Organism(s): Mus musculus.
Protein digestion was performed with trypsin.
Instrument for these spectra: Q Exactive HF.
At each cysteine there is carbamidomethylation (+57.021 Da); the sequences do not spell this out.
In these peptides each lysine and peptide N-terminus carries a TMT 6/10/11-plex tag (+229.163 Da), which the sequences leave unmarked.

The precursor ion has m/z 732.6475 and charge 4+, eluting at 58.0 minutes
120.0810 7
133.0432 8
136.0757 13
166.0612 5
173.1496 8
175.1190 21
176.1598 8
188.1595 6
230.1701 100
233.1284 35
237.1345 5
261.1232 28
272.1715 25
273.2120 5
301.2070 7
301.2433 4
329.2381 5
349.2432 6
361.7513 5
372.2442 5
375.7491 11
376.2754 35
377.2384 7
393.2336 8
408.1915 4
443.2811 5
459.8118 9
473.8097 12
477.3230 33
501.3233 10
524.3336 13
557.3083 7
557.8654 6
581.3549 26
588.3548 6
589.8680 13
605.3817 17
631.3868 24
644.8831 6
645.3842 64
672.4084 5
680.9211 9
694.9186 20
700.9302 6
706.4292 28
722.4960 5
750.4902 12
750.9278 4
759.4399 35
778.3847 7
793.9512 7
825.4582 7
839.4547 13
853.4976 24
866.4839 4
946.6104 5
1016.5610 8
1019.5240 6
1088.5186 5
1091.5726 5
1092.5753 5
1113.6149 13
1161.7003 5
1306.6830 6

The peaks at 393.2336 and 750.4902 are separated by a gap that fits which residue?
Peak-to-peak difference 357.2566; matches lysine (K) with a TMT 6/10/11-plex tag, residue mass 357.2579.

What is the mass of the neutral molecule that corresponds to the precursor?
2926.561 Da, i.e. (m/z − 1.00728) × 4.

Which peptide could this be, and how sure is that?
YKPVTNQVECHPYFTQTK 99%

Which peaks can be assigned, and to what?
120.08,imm F
133.04,imm C(cam)
136.08,imm Y
230.17,cleaved tag
233.13,int PY-CO
261.12,int PY
375.75,b2++
376.28,y1+
393.23,b1+
408.19,int PYF
473.81,b4++
477.32,y2+
524.33,b5++
557.31,y7++
581.35,b6++
588.35,y3-NH3+
605.38,y3+
645.38,b7++
694.92,b8++
706.43,y4+
722.50,a2+
750.49,b2+
750.93,b9-NH3++
759.44,b9++
839.45,b10++
853.50,y5+
946.61,b4+
1016.56,y6+
1113.61,y7+
1161.70,b6+

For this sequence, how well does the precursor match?
The theoretical m/z is 732.6478, which gives an error of -0.4 ppm.

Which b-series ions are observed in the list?
b1, b2, b4, b5, b6, b7, b8, b9 and b10.